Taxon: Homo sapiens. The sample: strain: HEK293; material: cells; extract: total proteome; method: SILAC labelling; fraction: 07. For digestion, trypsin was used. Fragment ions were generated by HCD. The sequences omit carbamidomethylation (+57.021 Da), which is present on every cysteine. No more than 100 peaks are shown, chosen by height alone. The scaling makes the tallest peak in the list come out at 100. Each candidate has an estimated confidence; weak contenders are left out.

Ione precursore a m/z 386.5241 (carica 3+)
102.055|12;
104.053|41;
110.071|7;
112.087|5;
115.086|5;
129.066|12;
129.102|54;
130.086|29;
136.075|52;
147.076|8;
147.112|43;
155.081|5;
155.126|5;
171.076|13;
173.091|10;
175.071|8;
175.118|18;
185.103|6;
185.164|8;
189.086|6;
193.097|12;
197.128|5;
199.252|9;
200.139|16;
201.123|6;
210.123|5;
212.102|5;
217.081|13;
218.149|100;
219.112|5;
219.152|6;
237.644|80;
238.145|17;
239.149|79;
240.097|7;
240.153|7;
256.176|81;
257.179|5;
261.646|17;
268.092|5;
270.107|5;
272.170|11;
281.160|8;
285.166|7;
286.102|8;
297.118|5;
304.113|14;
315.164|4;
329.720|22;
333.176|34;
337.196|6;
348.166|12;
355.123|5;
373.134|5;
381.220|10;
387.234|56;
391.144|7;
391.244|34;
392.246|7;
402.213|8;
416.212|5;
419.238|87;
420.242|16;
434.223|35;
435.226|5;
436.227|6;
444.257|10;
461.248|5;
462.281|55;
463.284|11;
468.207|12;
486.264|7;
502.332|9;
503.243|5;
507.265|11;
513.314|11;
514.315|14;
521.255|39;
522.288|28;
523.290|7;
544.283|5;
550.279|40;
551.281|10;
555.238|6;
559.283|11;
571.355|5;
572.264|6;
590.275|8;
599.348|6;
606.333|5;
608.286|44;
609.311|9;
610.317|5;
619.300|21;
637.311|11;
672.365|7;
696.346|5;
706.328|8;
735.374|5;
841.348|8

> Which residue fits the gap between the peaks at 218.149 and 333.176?
The residue matching the gap of 115.027 is aspartate (D), residue mass 115.027.

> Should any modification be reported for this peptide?
No modifications to list.

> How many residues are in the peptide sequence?
Peptide length = 10 residues.

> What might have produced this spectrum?
VRYMSSTDAK 0.99

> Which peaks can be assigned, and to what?
m/z 218.149: y2
m/z 419.238: b3
m/z 256.176: b2
m/z 239.149: b2-17
m/z 129.102: y1-18
m/z 136.075: imm Y
m/z 608.286: y6
m/z 147.112: y1
m/z 104.053: imm M
m/z 550.279: b4
m/z 521.255: y5
m/z 434.223: y4
m/z 391.244: a3
m/z 333.176: y3
m/z 130.086: y1-17
m/z 619.300: b5-18
m/z 420.242: b3+i
m/z 200.139: y2-18
m/z 304.113: internal STD
m/z 217.081: internal TD
m/z 171.076: internal ST-18
m/z 637.311: b5
m/z 551.281: b4+i
m/z 609.311: a5
m/z 147.076: internal SS-28
m/z 286.102: internal STD-18
m/z 175.071: internal SS
m/z 590.275: y6-18
m/z 402.213: b3-17
m/z 706.328: b6-18
m/z 392.246: a3+i
m/z 240.153: b2-17+i
m/z 391.144: internal SSTD
m/z 201.123: y2-17
m/z 219.152: y2+i
m/z 189.086: internal ST
m/z 435.226: y4+i
m/z 416.212: y4-18
m/z 503.243: y5-18
m/z 210.123: b3(2+)
m/z 112.087: imm R-17
m/z 610.317: a5+i
m/z 257.179: b2+i
m/z 315.164: y3-18

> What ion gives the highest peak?
m/z 218.149 is assigned as y2, that is, the last 2 residues (AK), charge 1+.

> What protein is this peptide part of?
Protein unc-45 homolog A (UNC45A, Q9H3U1), residues 143 to 152.

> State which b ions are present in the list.
b2, b3, b4 and b5.

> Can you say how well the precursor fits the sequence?
The calculated value is m/z 386.5255, and the resulting error is -3.6 ppm.